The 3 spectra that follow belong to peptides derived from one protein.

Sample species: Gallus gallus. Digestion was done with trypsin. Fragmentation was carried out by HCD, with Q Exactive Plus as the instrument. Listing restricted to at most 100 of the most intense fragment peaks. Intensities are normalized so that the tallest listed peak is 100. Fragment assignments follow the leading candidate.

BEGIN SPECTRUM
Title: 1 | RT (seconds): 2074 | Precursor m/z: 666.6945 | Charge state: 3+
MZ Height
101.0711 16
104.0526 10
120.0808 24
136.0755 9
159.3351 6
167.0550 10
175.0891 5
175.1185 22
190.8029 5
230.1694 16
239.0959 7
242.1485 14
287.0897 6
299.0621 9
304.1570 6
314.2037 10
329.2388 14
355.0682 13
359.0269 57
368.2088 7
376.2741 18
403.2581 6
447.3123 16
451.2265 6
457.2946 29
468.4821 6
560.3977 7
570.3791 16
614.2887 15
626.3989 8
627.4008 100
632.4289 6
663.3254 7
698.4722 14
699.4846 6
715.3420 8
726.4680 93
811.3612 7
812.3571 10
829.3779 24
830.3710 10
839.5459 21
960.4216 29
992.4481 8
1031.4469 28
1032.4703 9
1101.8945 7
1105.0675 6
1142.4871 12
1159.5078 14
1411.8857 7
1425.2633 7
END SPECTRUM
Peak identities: {"175.1185": "y1 +R", "304.1570": "y2 +E", "451.2265": "y3 +F", "614.2887": "y4 +Y", "715.3420": "y5 +T", "829.3779": "y6 +N", "960.4216": "y7 +M", "1031.4469": "y8 +A", "1159.5078": "y9 +Q", "329.2388": "b1 +[+229.1629]-V", "457.2946": "b2 +Q", "570.3791": "b3 +L", "627.4008": "b4 +G", "726.4680": "b5 +V", "839.5459": "b6 +L", "811.3612": "y6-H2O", "812.3571": "y6-NH3", "1142.4871": "y9-NH3", "698.4722": "a5", "242.1485": "internal QL", "101.0711": "imm. Q", "104.0526": "imm. M", "120.0808": "imm. F", "136.0755": "imm. Y", "230.1694": "intact tag"}
Top hit: [+229.1629]-VQLGVLQAMNTYFER
Confidence: 99%

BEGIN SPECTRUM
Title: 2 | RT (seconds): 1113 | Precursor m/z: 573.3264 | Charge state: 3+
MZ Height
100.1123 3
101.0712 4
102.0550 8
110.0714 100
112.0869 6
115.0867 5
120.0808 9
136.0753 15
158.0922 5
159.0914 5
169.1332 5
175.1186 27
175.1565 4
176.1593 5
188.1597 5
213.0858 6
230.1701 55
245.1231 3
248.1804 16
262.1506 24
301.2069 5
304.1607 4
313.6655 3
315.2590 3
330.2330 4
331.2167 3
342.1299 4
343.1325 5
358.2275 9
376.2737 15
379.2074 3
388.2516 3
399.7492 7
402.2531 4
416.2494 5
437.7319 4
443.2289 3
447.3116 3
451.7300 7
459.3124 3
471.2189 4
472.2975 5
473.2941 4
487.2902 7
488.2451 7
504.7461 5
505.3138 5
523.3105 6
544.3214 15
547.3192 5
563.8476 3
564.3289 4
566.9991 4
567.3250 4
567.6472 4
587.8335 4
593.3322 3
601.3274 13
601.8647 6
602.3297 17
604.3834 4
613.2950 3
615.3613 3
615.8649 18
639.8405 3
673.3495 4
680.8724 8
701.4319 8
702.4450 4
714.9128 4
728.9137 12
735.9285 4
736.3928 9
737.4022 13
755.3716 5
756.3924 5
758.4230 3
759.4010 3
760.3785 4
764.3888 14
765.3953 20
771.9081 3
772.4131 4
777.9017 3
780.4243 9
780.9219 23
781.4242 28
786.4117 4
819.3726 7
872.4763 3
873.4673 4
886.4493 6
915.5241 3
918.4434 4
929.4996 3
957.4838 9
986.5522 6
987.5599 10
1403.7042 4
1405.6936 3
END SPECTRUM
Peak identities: {"175.1186": "y1 +R", "262.1506": "y2 +S", "488.2451": "y4 +PE", "523.3105": "y7++ +SLK[+229.1629]", "587.8335": "y8++ +E", "680.8724": "y9++ +W", "358.2275": "b1 +[+229.1629]-Q", "673.3495": "b3 +WE", "760.3785": "b4 +S", "873.4673": "b5 +L", "615.8649": "b6++ +K[+229.1629]", "728.9137": "b8++ +PE", "158.0922": "y1-NH3", "245.1231": "y2-NH3", "471.2189": "y4-NH3", "330.2330": "a1", "567.3250": "precursor-H2O+++", "567.6472": "precursor-NH3+++", "101.0712": "imm. Q", "102.0550": "imm. E", "112.0869": "imm. R-NH3", "159.0914": "imm. W", "230.1701": "intact tag"}
Top hit: [+229.1629]-QWESLK[+229.1629]PESR
Confidence: 99%

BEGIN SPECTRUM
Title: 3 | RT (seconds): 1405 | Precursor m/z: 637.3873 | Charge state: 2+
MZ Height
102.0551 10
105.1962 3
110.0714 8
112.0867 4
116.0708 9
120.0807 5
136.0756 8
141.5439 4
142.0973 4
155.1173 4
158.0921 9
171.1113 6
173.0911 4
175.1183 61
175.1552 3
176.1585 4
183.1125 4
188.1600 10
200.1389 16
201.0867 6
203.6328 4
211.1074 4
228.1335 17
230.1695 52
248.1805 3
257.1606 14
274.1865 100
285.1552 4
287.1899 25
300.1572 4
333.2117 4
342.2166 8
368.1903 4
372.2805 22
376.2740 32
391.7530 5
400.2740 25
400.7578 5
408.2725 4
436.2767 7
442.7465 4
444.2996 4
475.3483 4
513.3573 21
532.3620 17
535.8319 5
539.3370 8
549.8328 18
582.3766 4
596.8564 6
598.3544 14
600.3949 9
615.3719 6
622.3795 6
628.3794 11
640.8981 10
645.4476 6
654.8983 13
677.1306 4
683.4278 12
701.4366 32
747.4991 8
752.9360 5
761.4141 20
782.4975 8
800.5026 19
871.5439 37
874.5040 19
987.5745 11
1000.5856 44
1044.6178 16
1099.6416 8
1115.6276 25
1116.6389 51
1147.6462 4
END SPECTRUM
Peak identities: {"175.1183": "y1 +R", "274.1865": "y2 +V", "761.4141": "y7", "874.5040": "y8 +I", "987.5745": "y9 +I", "287.1899": "b1 +[+229.1629]-G", "400.2740": "b2 +I", "513.3573": "b3 +I", "600.3949": "b4 +S", "701.4366": "b5 +T", "800.5026": "b6 +V", "871.5439": "b7 +A", "1000.5856": "b8 +E", "1099.6416": "b9 +V", "158.0921": "y1-NH3", "257.1606": "y2-NH3", "582.3766": "b4-H2O", "683.4278": "b5-H2O", "782.4975": "b6-H2O", "372.2805": "a2", "628.3794": "precursor-H2O++", "171.1113": "internal VA", "173.0911": "internal AE-CO", "201.0867": "internal AE", "102.0551": "imm. E", "112.0867": "imm. R-NH3", "230.1695": "intact tag"}
Top hit: [+229.1629]-GIISTVAEVR
Confidence: 99%

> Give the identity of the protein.
Ecm29 proteasome adaptor and scaffold (ECPAS, A0A8V0XKW3).